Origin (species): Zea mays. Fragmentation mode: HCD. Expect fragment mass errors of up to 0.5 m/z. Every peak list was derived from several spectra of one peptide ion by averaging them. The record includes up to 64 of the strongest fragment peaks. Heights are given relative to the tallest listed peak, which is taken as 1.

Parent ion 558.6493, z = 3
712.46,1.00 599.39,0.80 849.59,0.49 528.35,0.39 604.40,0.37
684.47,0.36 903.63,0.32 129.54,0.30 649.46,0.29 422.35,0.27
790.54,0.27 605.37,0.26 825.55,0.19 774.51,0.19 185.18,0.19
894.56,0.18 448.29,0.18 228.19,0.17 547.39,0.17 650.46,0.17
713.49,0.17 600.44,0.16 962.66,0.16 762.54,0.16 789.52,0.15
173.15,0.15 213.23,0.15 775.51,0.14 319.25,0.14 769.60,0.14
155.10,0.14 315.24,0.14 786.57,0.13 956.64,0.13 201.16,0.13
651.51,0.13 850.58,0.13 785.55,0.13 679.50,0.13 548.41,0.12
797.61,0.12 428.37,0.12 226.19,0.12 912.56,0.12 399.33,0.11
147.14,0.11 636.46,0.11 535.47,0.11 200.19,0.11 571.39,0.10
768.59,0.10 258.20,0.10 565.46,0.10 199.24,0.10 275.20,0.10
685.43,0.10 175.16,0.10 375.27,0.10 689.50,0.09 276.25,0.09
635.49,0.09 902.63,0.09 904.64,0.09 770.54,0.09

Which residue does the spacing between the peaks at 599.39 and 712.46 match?
The residue matching the gap of 113.07 is leucine or isoleucine (L/I), residue mass 113.08.

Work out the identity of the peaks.
147.14 (y1+), 200.19 (b3++), 258.20 (y2-NH3+), 275.20 (y2+), 399.33 (b3+), 422.35 (y3+), 528.35 (b4+), 535.47 (y4+), 571.39 (a5+), 599.39 (b5+), 600.44 (b5+ isotope), 649.46 (y5+), 684.47 (a6+), 712.46 (b6+), 713.49 (b6+ isotope), 762.54 (y6+), 825.55 (b7+), 849.59 (y7+), 850.58 (y7+ isotope), 894.56 (b8-H2O+), 912.56 (b8+), 962.66 (y8+)

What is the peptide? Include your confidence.
RQNEALLSINIFQK
Chance of being right: 0.99

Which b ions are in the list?
b3, b4, b5, b6, b7 and b8.